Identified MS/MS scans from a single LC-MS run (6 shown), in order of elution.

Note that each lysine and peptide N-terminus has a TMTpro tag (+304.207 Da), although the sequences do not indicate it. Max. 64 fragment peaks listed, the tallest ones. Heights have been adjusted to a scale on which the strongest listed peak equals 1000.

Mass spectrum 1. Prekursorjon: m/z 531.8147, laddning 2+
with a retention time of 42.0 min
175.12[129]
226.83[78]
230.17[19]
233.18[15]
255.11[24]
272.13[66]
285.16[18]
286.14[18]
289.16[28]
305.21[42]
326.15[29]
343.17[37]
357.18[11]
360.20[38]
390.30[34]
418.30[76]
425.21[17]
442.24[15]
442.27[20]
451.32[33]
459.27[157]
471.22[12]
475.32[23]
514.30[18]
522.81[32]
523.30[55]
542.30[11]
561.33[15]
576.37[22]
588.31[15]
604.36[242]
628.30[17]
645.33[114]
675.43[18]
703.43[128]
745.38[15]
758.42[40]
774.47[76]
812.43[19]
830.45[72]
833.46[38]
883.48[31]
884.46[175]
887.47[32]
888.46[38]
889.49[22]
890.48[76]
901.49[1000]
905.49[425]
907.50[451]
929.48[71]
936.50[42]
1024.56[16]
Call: IGEVANR
Probability: 99%
Next best: -
Fragment matches: {"175.12": "y1", "272.13": "y2-17", "285.16": "internal-VAN", "286.14": "internal-GEV", "289.16": "y2", "305.21": "intact tag", "343.17": "y3-17", "357.18": "internal-GEVA", "360.20": "y3", "390.30": "a1", "418.30": "b1", "442.24": "y4-17", "459.27": "y4", "475.32": "b2", "522.81": "precursor-18^2", "523.30": "precursor-17^2", "576.37": "a3", "588.31": "y5", "604.36": "b3", "628.30": "y6-17", "645.33": "y6", "675.43": "a4", "703.43": "b4", "774.47": "b5"}

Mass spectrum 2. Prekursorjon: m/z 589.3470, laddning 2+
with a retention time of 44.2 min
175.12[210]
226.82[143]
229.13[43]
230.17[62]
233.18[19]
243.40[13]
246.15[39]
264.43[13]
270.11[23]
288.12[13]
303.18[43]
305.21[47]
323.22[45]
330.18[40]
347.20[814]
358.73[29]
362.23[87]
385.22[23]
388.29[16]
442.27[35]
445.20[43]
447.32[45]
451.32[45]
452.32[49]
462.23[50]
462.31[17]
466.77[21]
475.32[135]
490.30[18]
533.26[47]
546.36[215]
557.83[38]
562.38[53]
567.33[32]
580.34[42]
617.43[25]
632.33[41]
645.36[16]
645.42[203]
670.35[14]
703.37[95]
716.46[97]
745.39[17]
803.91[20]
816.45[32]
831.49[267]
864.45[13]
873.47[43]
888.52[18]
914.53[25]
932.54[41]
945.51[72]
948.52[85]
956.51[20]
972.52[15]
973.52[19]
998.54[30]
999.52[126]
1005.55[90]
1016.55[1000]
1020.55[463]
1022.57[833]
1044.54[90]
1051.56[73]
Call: GIAVADTAR
Probability: 99%
Next best: -
Fragment matches: {"175.12": "y1", "229.13": "y2-17", "246.15": "y2", "270.11": "internal-ADT-18", "288.12": "internal-ADT", "305.21": "intact tag", "330.18": "y3-17", "347.20": "y3", "362.23": "b1", "445.20": "y4-17", "447.32": "a2", "462.23": "y4", "475.32": "b2", "533.26": "y5", "546.36": "b3", "580.34": "precursor-18^2", "617.43": "a4", "632.33": "y6", "645.42": "b4", "703.37": "y7", "716.46": "b5", "816.45": "y8", "831.49": "b6", "914.53": "b7-18", "932.54": "b7"}

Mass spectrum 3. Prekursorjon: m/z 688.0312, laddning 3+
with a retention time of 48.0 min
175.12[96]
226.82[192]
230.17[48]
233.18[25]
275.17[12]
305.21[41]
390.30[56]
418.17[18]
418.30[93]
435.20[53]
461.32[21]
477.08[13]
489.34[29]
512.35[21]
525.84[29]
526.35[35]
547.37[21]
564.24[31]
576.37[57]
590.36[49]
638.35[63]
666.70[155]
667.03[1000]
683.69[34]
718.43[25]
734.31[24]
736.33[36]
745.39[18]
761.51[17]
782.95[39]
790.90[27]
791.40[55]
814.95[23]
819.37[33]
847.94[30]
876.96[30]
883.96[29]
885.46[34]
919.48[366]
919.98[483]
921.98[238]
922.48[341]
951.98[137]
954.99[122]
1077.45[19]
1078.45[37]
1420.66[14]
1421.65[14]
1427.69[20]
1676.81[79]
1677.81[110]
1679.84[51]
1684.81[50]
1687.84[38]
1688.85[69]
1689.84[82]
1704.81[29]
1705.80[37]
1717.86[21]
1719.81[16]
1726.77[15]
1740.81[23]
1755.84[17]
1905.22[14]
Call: IAKEEM(ox)ATEMER
Probability: 90%
Next best: -
Fragment matches: {"175.12": "y1", "305.21": "intact tag", "390.30": "a1", "418.17": "y3-17", "418.30": "b1", "435.20": "y3", "461.32": "b3^2", "489.34": "b2", "525.84": "b4^2", "526.35": "b4^2 M+1", "564.24": "y4", "590.36": "b5^2", "666.70": "precursor-64^3", "736.33": "y6", "819.37": "y7-64", "1077.45": "y9-64"}

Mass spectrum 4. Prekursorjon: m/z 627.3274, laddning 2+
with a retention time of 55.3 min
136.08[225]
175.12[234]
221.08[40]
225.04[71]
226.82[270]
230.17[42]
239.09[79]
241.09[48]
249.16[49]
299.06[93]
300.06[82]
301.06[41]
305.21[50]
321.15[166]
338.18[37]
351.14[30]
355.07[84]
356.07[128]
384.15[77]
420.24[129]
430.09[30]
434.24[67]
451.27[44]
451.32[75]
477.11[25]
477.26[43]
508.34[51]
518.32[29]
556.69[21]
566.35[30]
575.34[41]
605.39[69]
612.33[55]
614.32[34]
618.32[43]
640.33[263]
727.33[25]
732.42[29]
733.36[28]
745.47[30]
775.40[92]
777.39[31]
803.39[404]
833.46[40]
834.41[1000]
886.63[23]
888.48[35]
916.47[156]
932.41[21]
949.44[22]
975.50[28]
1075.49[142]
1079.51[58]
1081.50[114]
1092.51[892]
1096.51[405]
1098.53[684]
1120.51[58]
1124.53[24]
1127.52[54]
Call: DGYYLYR
Probability: 99%
Next best: -
Fragment matches: {"136.08": "imm(Y)", "175.12": "y1", "305.21": "intact tag", "321.15": "y2-17", "338.18": "y2", "384.15": "internal-GYY", "420.24": "b1", "434.24": "y3-17", "451.27": "y3", "477.26": "b2", "612.33": "a3", "614.32": "y4", "618.32": "precursor-18^2", "640.33": "b3", "775.40": "a4", "777.39": "y5", "803.39": "b4", "834.41": "y6", "888.48": "a5", "916.47": "b5"}

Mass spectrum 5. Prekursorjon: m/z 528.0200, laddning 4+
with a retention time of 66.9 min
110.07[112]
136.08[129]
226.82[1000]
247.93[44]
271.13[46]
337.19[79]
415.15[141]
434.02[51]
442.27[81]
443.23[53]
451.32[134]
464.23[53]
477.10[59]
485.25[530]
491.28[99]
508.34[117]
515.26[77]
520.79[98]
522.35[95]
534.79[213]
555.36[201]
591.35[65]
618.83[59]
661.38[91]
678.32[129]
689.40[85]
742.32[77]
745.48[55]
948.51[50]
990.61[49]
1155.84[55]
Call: HLPDSDVVSIYDAAM(ox)R
Probability: 90%
Next best: -
Fragment matches: {"110.07": "imm(H)", "136.08": "imm(Y)", "415.15": "internal-PDSD", "442.27": "b1", "464.23": "y4", "485.25": "b6^2", "515.26": "y5-64", "534.79": "b7^2", "555.36": "b2", "618.83": "b9-18^2", "678.32": "y6-64", "742.32": "y6"}

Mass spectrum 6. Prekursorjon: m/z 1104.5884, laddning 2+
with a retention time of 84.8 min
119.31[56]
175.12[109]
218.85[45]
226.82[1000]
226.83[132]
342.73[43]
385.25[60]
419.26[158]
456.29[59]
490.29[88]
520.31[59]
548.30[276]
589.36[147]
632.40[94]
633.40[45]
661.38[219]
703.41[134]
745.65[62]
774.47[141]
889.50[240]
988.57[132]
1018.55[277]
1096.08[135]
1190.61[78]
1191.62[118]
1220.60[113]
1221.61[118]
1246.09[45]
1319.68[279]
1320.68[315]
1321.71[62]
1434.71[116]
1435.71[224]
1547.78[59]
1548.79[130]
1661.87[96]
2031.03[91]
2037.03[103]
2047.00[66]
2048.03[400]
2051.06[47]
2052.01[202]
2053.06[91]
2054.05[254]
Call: NELLDVSDVSETINSIR
Probability: 99%
Next best: -
Fragment matches: {"175.12": "y1", "419.26": "b1", "520.31": "a2", "548.30": "b2", "633.40": "a3", "661.38": "b3", "703.41": "y6", "774.47": "b4", "889.50": "b5", "988.57": "b6", "1018.55": "y9", "1096.08": "precursor-17^2", "1190.61": "b8", "1220.60": "y11", "1221.61": "y11 M+1", "1319.68": "y12", "1320.68": "y12 M+1", "1434.71": "y13", "1547.78": "y14"}

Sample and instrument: Proteolysis: trypsin. Instrument of acquisition: Orbitrap Fusion Lumos.